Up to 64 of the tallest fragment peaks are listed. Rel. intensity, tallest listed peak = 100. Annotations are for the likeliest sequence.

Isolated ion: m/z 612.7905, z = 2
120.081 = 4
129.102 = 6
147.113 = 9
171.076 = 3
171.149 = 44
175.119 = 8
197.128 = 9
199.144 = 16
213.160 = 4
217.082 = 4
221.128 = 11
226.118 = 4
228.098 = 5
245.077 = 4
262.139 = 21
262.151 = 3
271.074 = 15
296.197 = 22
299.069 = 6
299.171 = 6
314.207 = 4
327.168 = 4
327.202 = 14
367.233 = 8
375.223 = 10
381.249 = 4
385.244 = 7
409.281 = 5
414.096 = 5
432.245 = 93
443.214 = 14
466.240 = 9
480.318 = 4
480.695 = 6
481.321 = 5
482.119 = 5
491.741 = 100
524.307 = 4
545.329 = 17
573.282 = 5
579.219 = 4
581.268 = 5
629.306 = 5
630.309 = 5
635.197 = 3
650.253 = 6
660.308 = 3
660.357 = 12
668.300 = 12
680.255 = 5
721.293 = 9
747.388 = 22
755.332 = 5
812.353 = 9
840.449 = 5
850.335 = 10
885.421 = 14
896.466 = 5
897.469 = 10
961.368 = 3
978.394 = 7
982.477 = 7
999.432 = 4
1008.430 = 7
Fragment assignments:
| m/z | ion |
|---|---|
| 129.10 | y1-H2O |
| 147.11 | y1 |
| 171.15 | a2 |
| 199.14 | b2 |
| 262.14 | y2 |
| 327.20 | b3 |
| 375.22 | y3 |
| 432.25 | y4 |
| 482.12 | QC(triox)SD internal |
| 545.33 | y5 |
| 660.36 | y6 |
| 680.26 | b6 |
| 747.39 | y7 |
| 1008.43 | y9-H2O |
ID: VVQC(triox)SDLGLDK - probable
Modifications: trioxidation on C4 | Bond coverage: 9 of 10 | Organism: Homo sapiens | Observed mass: 1223.566 Da | Order not fixed by the main ion series: none

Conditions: The material is from Homo sapiens. Sample details: material: intervertebral disc; extract: 4M guanidine hydrochloride extract, tryptic peptides; fraction: high pH reversed-phase fraction 2. Peptides were produced with trypsin as the protease. Tandem mass spectra were obtained on Orbitrap Fusion Lumos by means of HCD fragmentation.